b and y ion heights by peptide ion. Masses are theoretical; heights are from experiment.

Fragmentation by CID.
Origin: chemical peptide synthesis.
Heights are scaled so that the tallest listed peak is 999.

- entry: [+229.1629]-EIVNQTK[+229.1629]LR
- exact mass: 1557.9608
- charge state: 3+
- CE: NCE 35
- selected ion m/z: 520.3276
MZ	RelativeIntensity	Ion
175.119	200	y1
288.203	40	y2
359.213	320	b1
373.758	80	y4++
437.787	80	y5++
472.297	519	b2
494.809	200	y6++
544.343	280	y7++
571.365	519	b3
600.885	440	y8++
636.390	719	b7++
645.461	80	y3
685.408	280	b4
692.932	999	b8++
746.509	40	y4
813.467	80	b5
914.514	40	b6
988.610	40	y6
//

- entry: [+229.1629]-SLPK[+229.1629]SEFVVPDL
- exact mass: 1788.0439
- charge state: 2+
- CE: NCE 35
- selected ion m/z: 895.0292
MZ	RelativeIntensity	Ion
344.182	30	y3
430.286	20	b2
443.250	10	y4
550.839	50	b6++
624.374	150	b7++
673.908	509	b8++
723.442	999	b9++
771.968	10	b10++
829.482	270	b11++
1100.672	10	b6
1247.740	10	b7
1346.808	40	b8
1359.772	20	y10
1445.877	100	b9
//

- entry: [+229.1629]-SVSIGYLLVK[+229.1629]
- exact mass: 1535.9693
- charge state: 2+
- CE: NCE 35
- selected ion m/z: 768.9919
MZ	RelativeIntensity	Ion
317.202	240	b1
376.276	759	y1
416.271	310	b2
475.344	609	y2
503.303	500	b3
588.428	769	y3
616.387	500	b4
673.408	380	b5
701.512	430	y4
836.472	500	b6
864.576	260	y5
921.597	999	y6
949.556	609	b7
1034.681	320	y7
1062.640	549	b8
1121.713	559	y8
1161.708	420	b9
1220.782	190	y9
//

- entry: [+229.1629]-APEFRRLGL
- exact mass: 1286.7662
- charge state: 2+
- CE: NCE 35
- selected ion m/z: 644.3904
MZ	RelativeIntensity	Ion
229.658	20	y4++
301.207	490	b1
302.207	90	y3
381.243	60	y6++
398.260	30	b2
415.740	80	b5++
458.309	260	y4
494.290	509	y8++
527.303	959	b3
550.332	80	b7++
578.843	949	b8++
614.410	999	y5
674.371	70	b4
761.478	679	y6
830.472	170	b5
987.573	390	y8
//

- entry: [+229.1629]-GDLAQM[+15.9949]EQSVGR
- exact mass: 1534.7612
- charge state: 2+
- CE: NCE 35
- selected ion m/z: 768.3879
MZ	RelativeIntensity	Ion
232.140	31	y2
287.192	62	b1
331.209	78	y3
402.219	999	b2
418.241	78	y4
515.303	187	b3
546.299	421	y5
586.340	312	b4
675.342	109	y6
714.398	359	b5
822.377	62	y7
861.434	78	b6
950.436	78	y8
990.476	281	b7
1021.473	125	y9
1118.535	94	b8
1134.557	468	y10
1205.567	78	b9
1249.584	31	y11
1304.635	47	b10
1361.657	94	b11
//

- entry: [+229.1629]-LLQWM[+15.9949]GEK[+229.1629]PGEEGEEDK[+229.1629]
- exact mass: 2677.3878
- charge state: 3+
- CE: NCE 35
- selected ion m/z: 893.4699
MZ	RelativeIntensity	Ion
343.254	20	b1
376.276	50	y1
456.338	20	b2
491.303	10	y2
584.397	20	b3
609.788	10	y9++
620.345	20	y3
730.920	30	b8++
770.476	10	b4
788.417	70	y10++
806.409	40	y5
807.958	20	b10++
852.938	10	y11++
872.479	999	b11++
881.449	30	y12++
935.452	10	y6
937.000	30	b12++
954.967	10	y13++
1030.032	20	b14++
1048.006	20	y14++
1094.553	20	b15++
1103.576	30	b7
1112.036	10	y15++
1121.516	30	y8
1152.067	90	b16++
1168.578	20	y16++
1218.569	50	y9
//

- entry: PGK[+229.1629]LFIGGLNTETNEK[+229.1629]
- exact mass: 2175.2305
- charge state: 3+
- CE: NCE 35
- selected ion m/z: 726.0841
MZ	RelativeIntensity	Ion
256.673	60	b3++
310.184	20	y3++
313.215	180	b4++
360.708	20	y4++
376.276	889	y1
386.750	200	b5++
425.229	40	y5++
443.292	220	b6++
471.802	120	b7++
475.753	40	y6++
500.313	260	b8++
505.318	470	y2
512.339	509	b3
532.775	20	y7++
556.855	639	b9++
589.317	40	y8++
613.877	999	b10++
617.827	90	y9++
619.361	669	y3
625.423	360	b4
646.338	230	y10++
664.400	509	b11++
702.880	390	y11++
728.922	40	b12++
772.492	390	b5
776.414	100	y12++
779.446	250	b13++
832.956	90	y13++
836.467	350	b14++
849.452	709	y5
885.576	490	b6
900.988	280	b15++
942.597	220	b7
950.499	559	y6
999.619	120	b8
1011.585	450	y14++
1040.096	20	y15++
1064.542	619	y7
1112.703	200	b9
1177.626	80	y8
1226.746	60	b10
1234.648	70	y9
1291.669	250	y10
1327.794	30	b11
1404.753	60	y11
1456.836	10	b12
//